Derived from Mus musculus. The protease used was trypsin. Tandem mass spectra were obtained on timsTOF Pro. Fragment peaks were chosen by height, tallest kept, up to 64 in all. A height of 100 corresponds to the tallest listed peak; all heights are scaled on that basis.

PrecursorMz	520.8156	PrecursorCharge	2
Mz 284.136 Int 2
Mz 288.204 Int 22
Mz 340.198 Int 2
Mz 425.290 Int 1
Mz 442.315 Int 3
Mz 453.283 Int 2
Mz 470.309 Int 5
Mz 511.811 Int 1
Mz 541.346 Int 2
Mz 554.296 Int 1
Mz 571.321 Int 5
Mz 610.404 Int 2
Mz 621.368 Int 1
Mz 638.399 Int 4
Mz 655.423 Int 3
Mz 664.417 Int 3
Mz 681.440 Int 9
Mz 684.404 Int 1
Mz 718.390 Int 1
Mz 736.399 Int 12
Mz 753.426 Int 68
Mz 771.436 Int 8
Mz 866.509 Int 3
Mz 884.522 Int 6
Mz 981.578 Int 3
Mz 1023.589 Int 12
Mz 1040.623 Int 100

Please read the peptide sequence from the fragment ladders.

Precursor record: m/z 520.8156 | charge 2+ | neutral mass 1039.617 Da.

From the C-terminus, the y series, with water plus one proton (19.018) as its origin:
y2 288.204: +269.186 = a gap consistent with L/I + R
y ion 571.321: +283.117 = a gap consistent with P + W
y ion 684.404: +113.083 = L/I
y ion 771.436: +87.032 = S
y ion 884.522: +113.086 = L/I
Beyond the last y ion, up to the whole peptide (MH+): 156.10 = R

Beginning at a proton (1.007), read the b ions from the N-terminus:
b ion 470.309: +469.302 = a stretch of undetermined residues
b ion 638.399: +168.090 = a gap consistent with A + P
b ion 753.426: +115.027 = D
b ion 866.509: +113.083 = L/I
Remainder from the last b ion to MH+ minus water: 156.10 = R

Putting the steps together: RLSL[gap 168.090]DLR. This is not a full sequence. L is written for L/I.

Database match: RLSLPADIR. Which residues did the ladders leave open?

168.090 Da is PA, whose residues add up to 168.090.
Its calculated mass is 1039.614 Da, and the precursor gives 1039.617.

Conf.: high
Assigned peaks: 288.204 = y2; 340.198 = b3-NH3; 442.315 = a4; 453.283 = b4-NH3; 470.309 = b4; 511.811 = parent-H2O^2+; 554.296 = y5-NH3; 571.321 = y5; 610.404 = a6; 621.368 = b6-NH3; 638.399 = b6; 684.404 = y6; 736.399 = b7-NH3; 753.426 = b7; 771.436 = y7; 866.509 = b8; 884.522 = y8; 1040.623 = parent